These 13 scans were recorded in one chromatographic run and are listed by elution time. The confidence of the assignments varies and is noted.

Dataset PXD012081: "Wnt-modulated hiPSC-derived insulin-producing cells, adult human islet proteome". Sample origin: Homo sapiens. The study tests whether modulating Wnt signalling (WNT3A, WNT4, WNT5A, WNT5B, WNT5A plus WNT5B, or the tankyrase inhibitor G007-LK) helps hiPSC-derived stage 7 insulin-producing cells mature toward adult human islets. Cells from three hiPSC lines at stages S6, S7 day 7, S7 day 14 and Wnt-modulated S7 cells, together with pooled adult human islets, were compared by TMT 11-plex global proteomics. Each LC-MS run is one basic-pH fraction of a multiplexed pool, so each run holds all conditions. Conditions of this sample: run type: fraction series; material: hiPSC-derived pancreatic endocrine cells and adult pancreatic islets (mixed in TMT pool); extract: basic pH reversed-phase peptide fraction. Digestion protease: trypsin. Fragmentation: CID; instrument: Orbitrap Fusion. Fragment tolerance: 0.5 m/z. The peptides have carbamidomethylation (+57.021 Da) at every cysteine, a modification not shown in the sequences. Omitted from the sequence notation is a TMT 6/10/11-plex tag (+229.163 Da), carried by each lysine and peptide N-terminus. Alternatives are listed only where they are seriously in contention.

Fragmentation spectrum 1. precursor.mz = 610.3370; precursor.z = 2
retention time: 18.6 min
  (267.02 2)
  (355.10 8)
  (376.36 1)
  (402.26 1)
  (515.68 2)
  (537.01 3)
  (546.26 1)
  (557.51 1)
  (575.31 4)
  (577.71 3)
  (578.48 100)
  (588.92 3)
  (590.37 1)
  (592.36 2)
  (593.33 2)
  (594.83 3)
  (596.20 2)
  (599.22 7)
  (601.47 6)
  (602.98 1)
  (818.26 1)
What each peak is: 402.26 y3 +QVR; 601.47 precursor-18^2
Best candidate: LM[+15.9949]AQEQVR - 0.60

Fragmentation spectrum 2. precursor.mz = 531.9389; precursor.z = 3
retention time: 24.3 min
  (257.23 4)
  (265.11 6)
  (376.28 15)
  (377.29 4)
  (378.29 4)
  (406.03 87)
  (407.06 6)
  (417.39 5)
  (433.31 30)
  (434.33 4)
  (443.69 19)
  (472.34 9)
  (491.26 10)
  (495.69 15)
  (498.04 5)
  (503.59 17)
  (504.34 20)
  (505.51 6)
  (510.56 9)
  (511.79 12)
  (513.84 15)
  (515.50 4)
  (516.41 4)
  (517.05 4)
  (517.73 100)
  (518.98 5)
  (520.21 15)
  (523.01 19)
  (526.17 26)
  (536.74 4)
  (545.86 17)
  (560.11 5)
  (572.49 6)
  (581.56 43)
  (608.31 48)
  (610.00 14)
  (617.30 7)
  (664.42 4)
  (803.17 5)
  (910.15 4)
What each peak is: 376.28 y1 +K; 433.31 y2 +G; 504.34 y3 +A; 545.86 b7^2; 581.56 b8^2 +A; 610.00 b9^2 +G; 443.69 b5-18^2; 472.34 b6-18^2; 536.74 b7-18^2; 572.49 b8-18^2; 526.17 precursor-18^3; 377.29 y1 13C; 434.33 y2 13C; 505.51 y3 13C
Best candidate: YSYCTGEAGK - 0.90
Molecular formula: C64[13C]8H110N14[15N]2O22S
Share of listed intensity explained: 34%
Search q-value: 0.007

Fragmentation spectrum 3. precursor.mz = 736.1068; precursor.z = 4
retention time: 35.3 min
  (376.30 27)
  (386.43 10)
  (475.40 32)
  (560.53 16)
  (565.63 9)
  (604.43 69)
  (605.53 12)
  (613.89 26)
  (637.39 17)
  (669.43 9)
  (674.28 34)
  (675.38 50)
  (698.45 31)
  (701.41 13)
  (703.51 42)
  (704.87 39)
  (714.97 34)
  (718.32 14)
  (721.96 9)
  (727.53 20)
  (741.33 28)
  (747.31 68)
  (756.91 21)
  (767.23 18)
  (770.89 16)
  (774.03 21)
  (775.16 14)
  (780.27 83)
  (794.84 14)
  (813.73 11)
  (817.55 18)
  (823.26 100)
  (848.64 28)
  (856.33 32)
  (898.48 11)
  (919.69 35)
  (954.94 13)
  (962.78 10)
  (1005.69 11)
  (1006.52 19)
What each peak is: 376.30 y1 +K; 475.40 y2 +V; 604.43 y3 +E; 703.51 y4 +V; 698.45 y11^2; 767.23 y12^2 +H; 848.64 y13^2 +Y; 962.78 y15^2 +EV; 756.91 y18^3 +PCS; 794.84 y19^3 +N; 674.28 b5; 386.43 b6^2 +P; 774.03 b12^2; 954.94 b16^2; 675.38 b17^3 +N; 747.31 b19^3 +SE; 780.27 b20^3 +V; 823.26 b21^3 +E; 919.69 b15^2 or y6; 605.53 y3 13C
Best candidate: GASDNPCSEVYHGPHANSEVEVK - 0.99
Molecular formula: C119[13C]8H195N33[15N]2O43S
Share of listed intensity explained: 66%
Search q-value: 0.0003

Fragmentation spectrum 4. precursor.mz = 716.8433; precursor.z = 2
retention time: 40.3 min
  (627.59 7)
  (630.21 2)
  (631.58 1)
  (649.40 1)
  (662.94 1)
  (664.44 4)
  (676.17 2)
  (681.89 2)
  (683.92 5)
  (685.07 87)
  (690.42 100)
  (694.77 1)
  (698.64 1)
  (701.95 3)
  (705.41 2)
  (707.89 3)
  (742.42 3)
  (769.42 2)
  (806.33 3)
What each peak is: 664.44 b4; 707.89 precursor-18^2
Best candidate: DGFDM[+15.9949]FAQTR - 0.60

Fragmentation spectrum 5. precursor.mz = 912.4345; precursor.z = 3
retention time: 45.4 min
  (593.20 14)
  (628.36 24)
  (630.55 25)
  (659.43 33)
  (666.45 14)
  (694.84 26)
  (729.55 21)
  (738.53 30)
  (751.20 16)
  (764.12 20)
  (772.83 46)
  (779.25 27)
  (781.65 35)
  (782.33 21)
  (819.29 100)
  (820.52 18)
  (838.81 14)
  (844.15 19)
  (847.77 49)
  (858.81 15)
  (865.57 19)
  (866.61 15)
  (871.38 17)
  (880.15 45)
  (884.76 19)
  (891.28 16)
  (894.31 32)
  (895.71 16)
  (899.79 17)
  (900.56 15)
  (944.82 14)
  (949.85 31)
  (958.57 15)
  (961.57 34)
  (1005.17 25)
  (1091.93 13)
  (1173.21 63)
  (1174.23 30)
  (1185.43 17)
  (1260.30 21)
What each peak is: 819.29 y7; 1005.17 y9 +SV; 1173.21 y11 +PA; 1260.30 y12 +S; 630.55 y12^2; 838.81 y17^2; 895.71 y18^2 +N; 659.43 b9^2; 694.84 b10^2 +A; 738.53 b11^2 +S; 781.65 b12^2 +S; 865.57 b14^2 +PA; 958.57 b16^2 +SV; 772.83 b12-18^2; 949.85 b16-18^2; 1174.23 y11 13C
Best candidate: ERDWENGSNASSPASVPEYTGPR - 0.90
Molecular formula: C113[13C]4H176N33[15N]O42
Share of listed intensity explained: 51%
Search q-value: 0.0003

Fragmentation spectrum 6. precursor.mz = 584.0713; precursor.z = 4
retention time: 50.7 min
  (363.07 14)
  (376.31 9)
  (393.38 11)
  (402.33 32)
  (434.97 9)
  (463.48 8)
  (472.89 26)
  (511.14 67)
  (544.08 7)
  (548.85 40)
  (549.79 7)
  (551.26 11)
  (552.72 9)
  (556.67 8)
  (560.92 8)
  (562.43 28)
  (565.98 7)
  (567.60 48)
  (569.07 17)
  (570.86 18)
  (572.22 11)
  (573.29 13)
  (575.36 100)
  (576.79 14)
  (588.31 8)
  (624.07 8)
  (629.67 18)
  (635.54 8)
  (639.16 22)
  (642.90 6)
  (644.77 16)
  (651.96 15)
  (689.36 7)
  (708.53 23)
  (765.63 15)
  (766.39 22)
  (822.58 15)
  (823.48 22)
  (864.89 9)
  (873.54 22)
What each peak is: 402.33 y3 +LNR; 588.31 y4 +W; 689.36 y5 +T; 544.08 b5^2; 651.96 b7^2 +ES; 708.53 b8^2 +L; 472.89 b8^3; 766.39 b9^2 +D; 511.14 b9^3; 873.54 b11^2 +NT; 642.90 b7-18^2
Best candidate: KRVEDESLDNTWLNR - 0.98
Molecular formula: C95[13C]8H167N27[15N]2O32
Share of listed intensity explained: 31%
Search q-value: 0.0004

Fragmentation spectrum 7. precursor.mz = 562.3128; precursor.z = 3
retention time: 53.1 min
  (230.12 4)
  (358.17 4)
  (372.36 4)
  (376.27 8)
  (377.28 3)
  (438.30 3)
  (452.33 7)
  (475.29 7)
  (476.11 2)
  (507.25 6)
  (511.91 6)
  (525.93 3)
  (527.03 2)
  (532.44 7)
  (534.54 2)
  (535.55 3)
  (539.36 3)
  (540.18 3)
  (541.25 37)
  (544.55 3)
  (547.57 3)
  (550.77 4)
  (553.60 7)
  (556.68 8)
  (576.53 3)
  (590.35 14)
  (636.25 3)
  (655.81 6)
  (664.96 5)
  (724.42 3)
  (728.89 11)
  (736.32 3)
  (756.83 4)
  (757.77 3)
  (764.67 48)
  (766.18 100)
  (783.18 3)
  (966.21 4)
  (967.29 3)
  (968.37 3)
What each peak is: 376.27 y1 +K; 736.32 y4 +NFV; 590.35 b3 +RGM[+15.9949]; 532.44 b7^2; 377.28 y1 13C
Best candidate: RGM[+15.9949]FPDNFVK - 0.90
Molecular formula: C71[13C]8H123N17[15N]2O19S
Share of listed intensity explained: 10%
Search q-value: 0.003

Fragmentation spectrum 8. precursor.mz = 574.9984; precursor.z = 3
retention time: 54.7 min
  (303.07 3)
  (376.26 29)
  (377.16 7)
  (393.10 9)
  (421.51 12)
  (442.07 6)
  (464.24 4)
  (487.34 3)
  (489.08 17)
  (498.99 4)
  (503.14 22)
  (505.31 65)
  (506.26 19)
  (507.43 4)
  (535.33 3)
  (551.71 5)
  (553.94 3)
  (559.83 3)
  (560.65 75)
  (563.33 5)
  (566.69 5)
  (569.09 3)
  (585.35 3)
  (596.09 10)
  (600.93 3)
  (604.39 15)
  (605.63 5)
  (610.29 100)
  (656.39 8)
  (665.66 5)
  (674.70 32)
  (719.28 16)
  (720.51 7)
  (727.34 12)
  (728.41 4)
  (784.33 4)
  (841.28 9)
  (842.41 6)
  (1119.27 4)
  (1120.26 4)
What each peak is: 376.26 y1 +K; 442.07 y5^2; 585.35 b3 +ELI; 656.39 b4 +A; 784.33 b5 +Q; 393.10 b5^2; 841.28 b6 +G; 421.51 b6^2; 674.70 b10^2; 569.09 precursor-18^3; 842.41 b6 13C
Best candidate: ELIAQGEFVMK - 0.98
Molecular formula: C73[13C]8H133N15[15N]2O21S
Share of listed intensity explained: 22%
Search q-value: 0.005

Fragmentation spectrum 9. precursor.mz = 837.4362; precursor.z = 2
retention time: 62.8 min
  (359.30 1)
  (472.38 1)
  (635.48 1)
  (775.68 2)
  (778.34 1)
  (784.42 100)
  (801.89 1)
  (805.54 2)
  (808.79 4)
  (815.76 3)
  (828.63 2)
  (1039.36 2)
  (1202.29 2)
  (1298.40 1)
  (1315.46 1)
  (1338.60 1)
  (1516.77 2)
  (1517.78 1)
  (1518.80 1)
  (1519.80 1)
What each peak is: 1039.36 y6
Best candidate: ELYCTCLEK - 0.90
Molecular formula: C67[13C]8H122N14[15N]2O22S2
Share of listed intensity explained: 2%
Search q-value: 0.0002

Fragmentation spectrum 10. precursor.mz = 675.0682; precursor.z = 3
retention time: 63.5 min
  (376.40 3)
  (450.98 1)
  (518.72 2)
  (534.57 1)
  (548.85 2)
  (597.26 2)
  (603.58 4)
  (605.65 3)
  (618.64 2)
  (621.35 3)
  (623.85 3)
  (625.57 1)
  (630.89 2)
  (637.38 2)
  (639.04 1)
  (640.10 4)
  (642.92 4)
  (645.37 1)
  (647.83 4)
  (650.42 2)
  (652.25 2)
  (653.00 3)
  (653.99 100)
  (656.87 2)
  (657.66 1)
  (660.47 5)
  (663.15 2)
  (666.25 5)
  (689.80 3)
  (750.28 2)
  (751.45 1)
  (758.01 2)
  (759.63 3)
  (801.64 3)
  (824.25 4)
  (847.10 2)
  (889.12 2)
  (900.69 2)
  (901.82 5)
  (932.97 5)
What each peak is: 376.40 y1 +K
Best candidate: M[+15.9949]ETKPVITCLK - 0.50

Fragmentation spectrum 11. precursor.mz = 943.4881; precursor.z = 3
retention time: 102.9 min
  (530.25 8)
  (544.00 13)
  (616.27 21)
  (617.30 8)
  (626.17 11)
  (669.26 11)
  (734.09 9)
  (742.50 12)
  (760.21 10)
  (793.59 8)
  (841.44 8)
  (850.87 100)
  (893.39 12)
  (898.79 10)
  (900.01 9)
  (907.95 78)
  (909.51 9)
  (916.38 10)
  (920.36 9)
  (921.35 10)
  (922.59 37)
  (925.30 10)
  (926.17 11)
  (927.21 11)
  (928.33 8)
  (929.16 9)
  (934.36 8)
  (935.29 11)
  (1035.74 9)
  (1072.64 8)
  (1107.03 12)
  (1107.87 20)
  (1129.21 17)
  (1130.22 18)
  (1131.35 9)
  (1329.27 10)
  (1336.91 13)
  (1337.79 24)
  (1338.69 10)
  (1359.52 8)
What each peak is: 760.21 y8; 1107.03 y19^2; 616.27 b4; 544.00 b6^2 +KI; 742.50 b9^2 +YSF; 850.87 b11^2 +TD; 907.95 b12^2 +N; 841.44 b11-18^2; 617.30 b4 13C
Best candidate: AEADKIYSFTDNAPSPSIGGSSR - 0.90
Molecular formula: C117[13C]8H196N30[15N]2O42
Share of listed intensity explained: 42%
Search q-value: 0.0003

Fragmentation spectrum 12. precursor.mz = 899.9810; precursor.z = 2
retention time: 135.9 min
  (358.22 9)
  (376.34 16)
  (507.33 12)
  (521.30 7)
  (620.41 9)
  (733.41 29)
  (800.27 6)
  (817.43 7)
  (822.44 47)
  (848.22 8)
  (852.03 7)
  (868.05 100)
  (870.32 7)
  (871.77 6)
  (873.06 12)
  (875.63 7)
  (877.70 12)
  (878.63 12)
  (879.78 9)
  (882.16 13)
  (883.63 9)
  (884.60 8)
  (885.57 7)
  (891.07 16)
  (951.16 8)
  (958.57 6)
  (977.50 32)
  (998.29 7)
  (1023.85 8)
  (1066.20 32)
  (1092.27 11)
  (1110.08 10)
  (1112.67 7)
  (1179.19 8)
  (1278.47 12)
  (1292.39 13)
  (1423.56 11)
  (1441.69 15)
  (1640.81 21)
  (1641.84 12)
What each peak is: 376.34 y1 +K; 507.33 y2 +M; 620.41 y3 +L; 733.41 y4 +L; 848.22 y5 +D; 977.50 y6 +E; 1092.27 y7 +D; 1278.47 y8 +W; 1441.69 y9 +Y; 521.30 b2 +QY; 822.44 b4 +WD; 951.16 b5 +E; 1066.20 b6 +D; 1292.39 b8 +LL; 1423.56 b9 +M; 358.22 b1 or y1-18; 891.07 precursor-18^2
Best candidate: QYWDEDLLMK - 0.99
Molecular formula: C77[13C]8H129N15[15N]2O23S
Share of listed intensity explained: 49%
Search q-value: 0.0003

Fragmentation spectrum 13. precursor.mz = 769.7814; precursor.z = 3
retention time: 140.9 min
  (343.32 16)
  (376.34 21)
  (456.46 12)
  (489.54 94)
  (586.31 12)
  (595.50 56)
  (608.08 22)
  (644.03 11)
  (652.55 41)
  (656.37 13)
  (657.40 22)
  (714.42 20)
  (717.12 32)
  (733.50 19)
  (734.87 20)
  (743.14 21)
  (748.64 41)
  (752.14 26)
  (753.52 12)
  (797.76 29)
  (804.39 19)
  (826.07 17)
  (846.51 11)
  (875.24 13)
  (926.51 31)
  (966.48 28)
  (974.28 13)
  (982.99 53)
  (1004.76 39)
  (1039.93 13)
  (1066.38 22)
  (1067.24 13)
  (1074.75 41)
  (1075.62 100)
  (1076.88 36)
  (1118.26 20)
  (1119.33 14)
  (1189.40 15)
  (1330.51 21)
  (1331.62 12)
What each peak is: 376.34 y1 +K; 733.50 y2 +K; 846.51 y3 +L; 489.54 y4^2 +M; 595.50 y6^2 +PD; 652.55 y7^2 +N; 717.12 y8^2 +E; 826.07 y10^2 +FA; 926.51 y12^2 +SN; 982.99 y13^2 +L; 343.32 b1 +I; 456.46 b2 +L; 657.40 b4 +SN; 804.39 b5 +F; 1004.76 b7 +AE; 1330.51 b10 +NPD; 966.48 b13^2 +MLK; 1075.62 y5-17; 1331.62 b10 13C
Best candidate: ILSNFAENPDMLKK - 0.99
Molecular formula: C96[13C]12H178N21[15N]3O28S
Share of listed intensity explained: 60%
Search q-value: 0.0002